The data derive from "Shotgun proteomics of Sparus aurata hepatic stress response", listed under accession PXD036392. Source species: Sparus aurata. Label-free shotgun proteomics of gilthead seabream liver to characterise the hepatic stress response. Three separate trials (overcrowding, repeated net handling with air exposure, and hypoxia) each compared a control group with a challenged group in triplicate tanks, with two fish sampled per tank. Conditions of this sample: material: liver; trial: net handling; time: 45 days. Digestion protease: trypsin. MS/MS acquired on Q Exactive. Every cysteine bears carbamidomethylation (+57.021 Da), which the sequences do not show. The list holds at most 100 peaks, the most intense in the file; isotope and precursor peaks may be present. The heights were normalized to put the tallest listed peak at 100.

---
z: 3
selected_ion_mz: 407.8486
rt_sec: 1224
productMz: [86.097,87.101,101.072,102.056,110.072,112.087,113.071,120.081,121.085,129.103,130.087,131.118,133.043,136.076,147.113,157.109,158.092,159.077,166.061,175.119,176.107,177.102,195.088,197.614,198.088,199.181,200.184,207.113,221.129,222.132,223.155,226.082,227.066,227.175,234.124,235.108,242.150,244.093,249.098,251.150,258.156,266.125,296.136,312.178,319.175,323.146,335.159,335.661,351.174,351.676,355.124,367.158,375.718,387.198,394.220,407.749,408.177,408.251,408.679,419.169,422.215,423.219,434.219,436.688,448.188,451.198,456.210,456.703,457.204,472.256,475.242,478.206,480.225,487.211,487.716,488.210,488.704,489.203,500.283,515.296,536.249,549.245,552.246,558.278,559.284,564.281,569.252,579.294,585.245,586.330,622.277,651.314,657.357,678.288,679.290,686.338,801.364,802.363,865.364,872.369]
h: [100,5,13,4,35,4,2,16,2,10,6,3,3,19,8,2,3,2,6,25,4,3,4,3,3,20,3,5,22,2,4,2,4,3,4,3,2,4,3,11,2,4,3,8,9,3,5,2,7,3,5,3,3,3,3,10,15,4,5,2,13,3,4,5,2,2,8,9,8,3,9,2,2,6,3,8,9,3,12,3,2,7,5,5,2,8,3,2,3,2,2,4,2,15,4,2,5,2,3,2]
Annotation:
175.119 y_1 +R
434.219 y_3 +CV
549.245 y_4 +D
678.288 y_5 +E
872.369 y_7 +GH
436.688 y_7++
487.211 y_8++ +T
157.109 y_1-H2O
158.092 y_1-NH3
478.206 y_8-H2O++
221.129 a_2
296.136 int. TGH
102.056 immonium E
110.072 immonium H
112.087 immonium R-NH3
120.081 immonium F
133.043 immonium C(cam)
121.085 immonium F isotope
222.132 a_2 isotope
487.716 y_8++ isotope
679.290 y_5 isotope
Hits:
* TFTGHEDCVR (99%)
Modified residues: only the fixed ones | Bonds covered: 6 of 9 | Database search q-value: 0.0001 | Taxon: Sparus aurata | Stretches of unproven order: T1-F2, G4-H5, C8-V9